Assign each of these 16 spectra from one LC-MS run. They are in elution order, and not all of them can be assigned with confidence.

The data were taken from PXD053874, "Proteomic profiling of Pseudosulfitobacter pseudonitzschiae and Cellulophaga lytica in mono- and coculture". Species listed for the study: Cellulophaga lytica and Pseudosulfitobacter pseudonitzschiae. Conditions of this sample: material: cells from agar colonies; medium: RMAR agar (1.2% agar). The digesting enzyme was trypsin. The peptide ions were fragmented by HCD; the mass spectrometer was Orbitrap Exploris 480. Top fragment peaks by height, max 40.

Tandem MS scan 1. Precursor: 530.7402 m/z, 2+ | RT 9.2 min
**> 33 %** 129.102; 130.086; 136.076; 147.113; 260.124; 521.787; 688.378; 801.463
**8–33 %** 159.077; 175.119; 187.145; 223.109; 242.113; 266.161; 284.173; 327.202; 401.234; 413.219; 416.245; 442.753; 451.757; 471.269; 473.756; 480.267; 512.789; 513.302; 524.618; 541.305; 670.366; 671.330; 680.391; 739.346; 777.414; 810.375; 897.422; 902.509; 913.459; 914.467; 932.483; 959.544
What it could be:
1. YSANSGNYGK (moderate)
Observed mass: 1059.466 Da
Assignments:
* 129.10 = y1-H2O
* 130.09 = y1-NH3
* 136.08 = Imm-Y
* 147.11 = y1
* 223.11 = a2
* 739.35 = y7
* 810.38 = y8
* 897.42 = y9

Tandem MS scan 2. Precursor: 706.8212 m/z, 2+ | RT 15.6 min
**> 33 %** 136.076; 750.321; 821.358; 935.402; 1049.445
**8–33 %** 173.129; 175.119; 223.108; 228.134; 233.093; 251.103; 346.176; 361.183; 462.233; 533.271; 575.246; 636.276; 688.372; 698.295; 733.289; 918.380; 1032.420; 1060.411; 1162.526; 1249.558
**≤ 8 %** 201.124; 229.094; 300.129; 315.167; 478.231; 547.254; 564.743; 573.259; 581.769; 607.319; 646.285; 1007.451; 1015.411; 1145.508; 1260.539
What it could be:
1. YSINNANCATGER (high)
Observed mass: 1411.628 Da
Assignments:
* 136.08 = Imm-Y
* 173.13 = int(SI-CO)
* 175.12 = y1
* 201.12 = int(SI)
* 223.11 = a2
* 228.13 = int(IN)
* 229.09 = int(NN)
* 233.09 = b2-H2O
* 251.10 = b2
* 300.13 = int(NNA)
* 315.17 = int(SIN)
* 346.18 = b3-H2O
* 361.18 = y3
* 462.23 = y4
* 478.23 = b4
* 533.27 = y5
* 573.26 = y11-NH3++
* 575.25 = b5-NH3
* 581.77 = y11++
* 636.28 = y6
* 646.29 = b6-NH3
* 698.30 = precursor-NH3++
* 733.29 = y7-NH3
* 750.32 = y7
* 821.36 = y8
* 918.38 = y9-NH3
* 935.40 = y9
* 1032.42 = y10-NH3
* 1049.45 = y10
* 1145.51 = y11-NH3
* 1162.53 = y11
* 1249.56 = y12

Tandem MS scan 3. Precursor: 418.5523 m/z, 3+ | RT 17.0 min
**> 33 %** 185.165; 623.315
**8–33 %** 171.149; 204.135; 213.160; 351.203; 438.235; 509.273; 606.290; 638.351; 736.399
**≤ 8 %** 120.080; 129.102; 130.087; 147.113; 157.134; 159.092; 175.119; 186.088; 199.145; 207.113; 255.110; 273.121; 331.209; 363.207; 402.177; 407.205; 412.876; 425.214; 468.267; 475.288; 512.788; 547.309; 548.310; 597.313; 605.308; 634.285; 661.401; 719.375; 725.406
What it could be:
1. DNWIKEHGVR (high)
Explained intensity: 9%
Observed mass: 1252.635 Da
Assignments:
* 159.09 = Imm-W
* 175.12 = y1
* 331.21 = y3
* 363.21 = y6++
* 412.88 = precursor-NH3+++
* 468.27 = y4
* 512.79 = y8++
* 597.31 = y5
* 725.41 = y6

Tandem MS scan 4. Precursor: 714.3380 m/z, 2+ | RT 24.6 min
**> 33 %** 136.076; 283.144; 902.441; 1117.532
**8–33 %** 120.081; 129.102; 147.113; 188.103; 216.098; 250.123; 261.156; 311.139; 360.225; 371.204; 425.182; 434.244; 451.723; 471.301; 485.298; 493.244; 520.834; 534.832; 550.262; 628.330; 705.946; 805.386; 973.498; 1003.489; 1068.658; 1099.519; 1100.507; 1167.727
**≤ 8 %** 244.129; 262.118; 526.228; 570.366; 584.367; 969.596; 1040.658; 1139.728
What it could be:
1. YFNTPNQEALCK (high)
Observed mass: 1426.661 Da
Assignments:
* 120.08 = Imm-F
* 129.10 = y1-H2O
* 136.08 = Imm-Y
* 147.11 = y1
* 188.10 = int(NT-CO)
* 216.10 = int(NT)
* 250.12 = y2
* 262.12 = int(FN)
* 283.14 = a2
* 311.14 = b2
* 425.18 = b3
* 434.24 = y4
* 451.72 = y8++
* 493.24 = y9-H2O++
* 526.23 = b4
* 550.26 = y10-H2O++
* 805.39 = y7
* 902.44 = y8
* 1003.49 = y9
* 1099.52 = y10-H2O
* 1100.51 = y10-NH3
* 1117.53 = y10

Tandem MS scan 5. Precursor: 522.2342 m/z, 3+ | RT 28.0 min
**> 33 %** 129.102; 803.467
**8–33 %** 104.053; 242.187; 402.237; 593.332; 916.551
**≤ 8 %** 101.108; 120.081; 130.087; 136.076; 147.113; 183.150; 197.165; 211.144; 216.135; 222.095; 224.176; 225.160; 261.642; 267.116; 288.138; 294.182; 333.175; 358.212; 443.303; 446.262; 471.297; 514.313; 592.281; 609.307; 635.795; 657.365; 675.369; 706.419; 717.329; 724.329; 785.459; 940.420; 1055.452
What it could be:
1. MYSKDCLDSPMFK (high)
Observed mass: 1563.681 Da
Assignments:
* 101.11 = Imm-K
* 104.05 = Imm-M
* 120.08 = Imm-F
* 129.10 = y1-H2O
* 130.09 = y1-NH3
* 136.08 = Imm-Y
* 147.11 = y1
* 261.64 = y4++
* 267.12 = a2
* 294.18 = y2
* 592.28 = y10++
* 609.31 = y5
* 635.80 = y11++
* 717.33 = y12++
* 724.33 = y6
* 940.42 = y8
* 1055.45 = y9

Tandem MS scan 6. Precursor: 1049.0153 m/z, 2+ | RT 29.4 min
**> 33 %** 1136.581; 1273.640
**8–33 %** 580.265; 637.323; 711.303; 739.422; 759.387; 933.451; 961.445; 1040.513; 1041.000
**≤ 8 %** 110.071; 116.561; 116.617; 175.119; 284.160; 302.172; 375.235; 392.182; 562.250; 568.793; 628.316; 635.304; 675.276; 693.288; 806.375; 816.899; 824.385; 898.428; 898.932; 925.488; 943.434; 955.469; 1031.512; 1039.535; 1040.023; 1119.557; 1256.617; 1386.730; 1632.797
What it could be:
1. STLYDMIHPNADNHLTVR (very high)
Explained intensity: 89%
Observed mass: 2096.016 Da
Assignments:
* 110.07 = Imm-H
* 175.12 = y1
* 284.16 = b3-H2O
* 302.17 = b3
* 375.24 = y3
* 392.18 = int(LYD)
* 562.25 = b5-H2O
* 568.79 = y10++
* 580.27 = b5
* 628.32 = y11-H2O++
* 637.32 = y11++
* 693.29 = b6-H2O
* 711.30 = b6
* 739.42 = y6
* 759.39 = y13++
* 806.38 = b7-H2O
* 816.90 = y14++
* 824.39 = b7
* 898.43 = y15++
* 898.93 = y15++ M+1
* 925.49 = y8
* 933.45 = a8
* 943.43 = b8-H2O
* 961.45 = b8
* 1039.54 = y9
* 1040.51 = precursor-NH3++
* 1119.56 = y10-NH3
* 1136.58 = y10
* 1256.62 = y11-NH3
* 1273.64 = y11
* 1386.73 = y12
* 1632.80 = y14

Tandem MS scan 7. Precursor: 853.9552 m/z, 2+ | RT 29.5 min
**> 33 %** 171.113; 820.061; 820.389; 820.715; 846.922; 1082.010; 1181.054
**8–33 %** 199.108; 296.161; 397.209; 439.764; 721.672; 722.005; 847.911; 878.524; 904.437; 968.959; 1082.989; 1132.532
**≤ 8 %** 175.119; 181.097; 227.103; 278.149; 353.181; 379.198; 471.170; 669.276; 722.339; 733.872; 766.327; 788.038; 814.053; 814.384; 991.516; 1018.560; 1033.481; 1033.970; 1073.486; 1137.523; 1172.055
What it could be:
1. VMGLEGKPINLEDYK with an M+1 precursor (low)
Observed mass: 1705.896 Da (M+1 peak)
Assignments:
* 991.52 = y8

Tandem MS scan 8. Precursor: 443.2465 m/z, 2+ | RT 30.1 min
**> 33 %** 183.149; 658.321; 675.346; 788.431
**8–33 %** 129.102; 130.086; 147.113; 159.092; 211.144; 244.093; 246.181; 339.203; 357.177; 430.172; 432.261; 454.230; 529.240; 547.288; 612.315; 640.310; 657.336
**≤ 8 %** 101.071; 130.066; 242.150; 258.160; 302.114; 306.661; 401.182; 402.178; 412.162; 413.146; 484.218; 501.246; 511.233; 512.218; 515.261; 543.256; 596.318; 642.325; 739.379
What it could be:
1. PIQDWVK (very high)
Explained intensity: 92%
Observed mass: 884.478 Da
Assignments:
* 101.07 = Imm-Q
* 129.10 = y1-H2O
* 130.09 = y1-NH3
* 147.11 = y1
* 159.09 = Imm-W
* 183.15 = a2
* 211.14 = b2
* 242.15 = int(IQ)
* 244.09 = int(QD)
* 246.18 = y2
* 302.11 = int(DW)
* 339.20 = b3
* 357.18 = int(IQD)
* 401.18 = int(DWV)
* 430.17 = int(QDW)
* 432.26 = y3
* 454.23 = b4
* 529.24 = int(QDWV)
* 543.26 = int(IQDW)
* 547.29 = y4
* 612.32 = a5
* 640.31 = b5
* 657.34 = y5-H2O
* 658.32 = y5-NH3
* 675.35 = y5
* 739.38 = b6
* 788.43 = y6

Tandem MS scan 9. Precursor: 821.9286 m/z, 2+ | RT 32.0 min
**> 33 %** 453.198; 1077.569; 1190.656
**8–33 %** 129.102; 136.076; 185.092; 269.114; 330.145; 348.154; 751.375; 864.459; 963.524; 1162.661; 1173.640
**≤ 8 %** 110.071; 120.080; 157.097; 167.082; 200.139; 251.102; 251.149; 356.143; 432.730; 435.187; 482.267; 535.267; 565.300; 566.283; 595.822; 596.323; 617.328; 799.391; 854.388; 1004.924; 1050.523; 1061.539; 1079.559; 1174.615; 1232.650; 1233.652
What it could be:
1. HITVNGELVNIPSYS (very high)
Explained intensity: 84%
Observed mass: 1641.843 Da
Assignments:
* 110.07 = Imm-H
* 136.08 = Imm-Y
* 157.10 = int(PS-CO)
* 167.08 = int(PS-H2O)
* 185.09 = int(PS)
* 251.10 = y2-H2O
* 251.15 = b2
* 269.11 = y2
* 330.15 = int(PSY-H2O)
* 348.15 = int(PSY)
* 356.14 = y3
* 432.73 = b8++
* 435.19 = y4-H2O
* 453.20 = y4
* 482.27 = b9++
* 566.28 = y5
* 595.82 = b11++
* 596.32 = b11++ M+1
* 751.38 = b7
* 864.46 = b8
* 963.52 = b9
* 1077.57 = b10
* 1162.66 = a11
* 1173.64 = b11-NH3
* 1190.66 = b11

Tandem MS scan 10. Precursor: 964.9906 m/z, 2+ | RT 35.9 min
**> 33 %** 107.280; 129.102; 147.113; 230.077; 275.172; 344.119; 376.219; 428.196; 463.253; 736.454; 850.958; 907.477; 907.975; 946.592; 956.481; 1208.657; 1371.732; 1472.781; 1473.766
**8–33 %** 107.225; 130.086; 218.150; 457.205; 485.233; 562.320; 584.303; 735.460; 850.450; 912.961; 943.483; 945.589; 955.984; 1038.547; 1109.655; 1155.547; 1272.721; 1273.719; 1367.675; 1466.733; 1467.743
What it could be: unidentified
Observed mass: 1927.967 Da

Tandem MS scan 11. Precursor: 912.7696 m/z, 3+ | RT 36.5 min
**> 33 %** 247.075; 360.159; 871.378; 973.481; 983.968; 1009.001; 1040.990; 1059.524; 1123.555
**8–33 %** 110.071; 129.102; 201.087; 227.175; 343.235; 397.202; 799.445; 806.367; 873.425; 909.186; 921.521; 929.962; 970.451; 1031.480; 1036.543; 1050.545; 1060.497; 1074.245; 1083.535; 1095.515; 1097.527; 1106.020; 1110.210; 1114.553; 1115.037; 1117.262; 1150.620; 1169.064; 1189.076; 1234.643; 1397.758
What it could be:
1. MDLMQTASLNGFDTKIVGSTNDYSK (very high)
Explained intensity: 53%
Observed mass: 2735.287 Da
Assignments:
* 129.10 = y1-H2O
* 247.08 = b2
* 343.24 = int(TKI)
* 360.16 = b3
* 871.38 = y8
* 873.43 = y16++
* 929.96 = y17++
* 970.45 = y9
* 973.48 = y18++
* 1009.00 = y19++
* 1059.52 = y20++
* 1083.54 = y10
* 1114.55 = y21-H2O++
* 1115.04 = y21-NH3++
* 1123.56 = y21++
* 1189.08 = y22++

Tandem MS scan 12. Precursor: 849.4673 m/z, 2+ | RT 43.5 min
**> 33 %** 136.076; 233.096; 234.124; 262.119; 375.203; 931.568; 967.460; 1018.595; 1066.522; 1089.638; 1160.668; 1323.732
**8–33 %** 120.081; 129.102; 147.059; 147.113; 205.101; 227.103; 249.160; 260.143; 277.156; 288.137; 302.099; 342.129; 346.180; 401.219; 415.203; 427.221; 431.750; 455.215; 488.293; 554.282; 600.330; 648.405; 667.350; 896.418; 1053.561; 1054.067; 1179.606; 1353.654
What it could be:
1. NFIYAASPSVQLFLK (very high)
Explained intensity: 57%
Observed mass: 1696.920 Da
Assignments:
* 120.08 = Imm-F
* 129.10 = y1-H2O
* 136.08 = Imm-Y
* 147.11 = y1
* 234.12 = a2
* 249.16 = int(IY-CO)
* 262.12 = b2
* 277.16 = int(IY)
* 375.20 = b3
* 648.41 = y5
* 931.57 = y8
* 1018.60 = y9
* 1089.64 = y10
* 1160.67 = y11
* 1323.73 = y12

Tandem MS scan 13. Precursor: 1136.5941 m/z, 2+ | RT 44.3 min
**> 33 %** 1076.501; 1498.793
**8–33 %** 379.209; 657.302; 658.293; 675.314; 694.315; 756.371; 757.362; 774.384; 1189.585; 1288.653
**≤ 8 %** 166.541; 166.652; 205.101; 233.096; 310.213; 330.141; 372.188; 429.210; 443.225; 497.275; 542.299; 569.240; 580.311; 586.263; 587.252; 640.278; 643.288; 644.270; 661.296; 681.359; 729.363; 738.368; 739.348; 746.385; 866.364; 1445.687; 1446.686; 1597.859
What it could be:
1. TMLGSNAVPIVLPIGDEADFRG (high)
Explained intensity: 82%
Observed mass: 2271.174 Da
Assignments:
* 205.10 = a2
* 233.10 = b2
* 310.21 = int(VPI)
* 330.14 = int(GSNA)
* 372.19 = int(LGSN)
* 379.21 = y3
* 586.26 = b6-H2O
* 587.25 = b6-NH3
* 657.30 = b7-H2O
* 658.29 = b7-NH3
* 675.31 = b7
* 694.32 = y6
* 746.39 = a8
* 756.37 = b8-H2O
* 757.36 = b8-NH3
* 774.38 = b8
* 866.36 = y8
* 1076.50 = y10
* 1189.59 = y11
* 1288.65 = y12
* 1498.79 = y14
* 1597.86 = y15

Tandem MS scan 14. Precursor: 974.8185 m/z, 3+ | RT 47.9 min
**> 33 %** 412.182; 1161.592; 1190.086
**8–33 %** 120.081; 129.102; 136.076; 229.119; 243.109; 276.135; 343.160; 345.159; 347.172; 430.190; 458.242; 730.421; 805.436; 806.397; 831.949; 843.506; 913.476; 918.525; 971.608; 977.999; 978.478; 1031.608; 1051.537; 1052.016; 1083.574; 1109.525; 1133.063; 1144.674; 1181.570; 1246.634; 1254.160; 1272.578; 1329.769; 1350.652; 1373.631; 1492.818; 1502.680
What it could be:
1. IDNSIGGYFEYGYDNLEKLNITAGVR with an M+1 precursor (very high)
Explained intensity: 55%
Observed mass: 2921.434 Da (M+1 peak)
Assignments:
* 120.08 = Imm-F
* 136.08 = Imm-Y
* 229.12 = b2
* 343.16 = b3
* 412.18 = b4-H2O
* 430.19 = b4
* 730.42 = y7
* 831.95 = y15++
* 843.51 = y8
* 913.48 = y16++
* 971.61 = y9
* 978.00 = y17++
* 1051.54 = y18++
* 1133.06 = y19++
* 1161.59 = y20++
* 1181.57 = y21-NH3++
* 1190.09 = y21++
* 1246.63 = y22++

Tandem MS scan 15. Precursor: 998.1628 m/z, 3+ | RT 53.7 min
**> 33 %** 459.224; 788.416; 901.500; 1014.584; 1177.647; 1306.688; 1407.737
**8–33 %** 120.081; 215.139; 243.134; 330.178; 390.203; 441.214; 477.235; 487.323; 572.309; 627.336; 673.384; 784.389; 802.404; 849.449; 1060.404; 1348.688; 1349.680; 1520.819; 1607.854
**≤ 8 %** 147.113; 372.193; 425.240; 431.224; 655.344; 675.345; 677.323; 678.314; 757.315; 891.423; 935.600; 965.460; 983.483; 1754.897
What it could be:
1. NTTYNYPISTLDLFPTFLNVAN[Deamidated]GNSSK (low)
2. NTTYNYPISTLDLFPTFLN[Deamidated]VANGNSSK (very low)
Observed mass: 2991.467 Da
Assignments (first sequence):
* 120.08 = Imm-F
* 147.11 = y1
* 675.35 = y13++
* 678.31 = y7
* 757.32 = b6
* 891.42 = y9
* 1349.68 = y13

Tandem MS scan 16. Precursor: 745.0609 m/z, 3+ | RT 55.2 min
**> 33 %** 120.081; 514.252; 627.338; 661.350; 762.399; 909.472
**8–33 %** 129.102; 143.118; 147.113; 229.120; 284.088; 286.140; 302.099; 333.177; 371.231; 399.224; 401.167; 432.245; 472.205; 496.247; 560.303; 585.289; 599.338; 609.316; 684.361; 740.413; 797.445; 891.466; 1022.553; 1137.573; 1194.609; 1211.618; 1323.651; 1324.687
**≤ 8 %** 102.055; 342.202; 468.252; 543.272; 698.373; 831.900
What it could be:
1. LDIGDIIGIEGDLFTTQVGEK (very high)
Explained intensity: 91%
Observed mass: 2232.161 Da
Assignments:
* 102.06 = Imm-E
* 120.08 = Imm-F
* 129.10 = y1-H2O
* 147.11 = y1
* 229.12 = b2
* 284.09 = int(EGD-H2O)
* 286.14 = int(DIG)
* 302.10 = int(EGD)
* 333.18 = y3
* 342.20 = b3
* 371.23 = a4
* 399.22 = b4
* 401.17 = int(DIGD)
* 432.25 = y4
* 496.25 = b5-H2O
* 514.25 = b5
* 543.27 = y5-NH3
* 560.30 = y5
* 599.34 = a6
* 609.32 = b6-H2O
* 627.34 = b6
* 661.35 = y6
* 740.41 = b7
* 762.40 = y7
* 797.45 = b8
* 891.47 = y8-H2O
* 909.47 = y8
* 1022.55 = y9
* 1137.57 = y10
* 1194.61 = y11
* 1211.62 = b12
* 1323.65 = y12
* 1324.69 = b13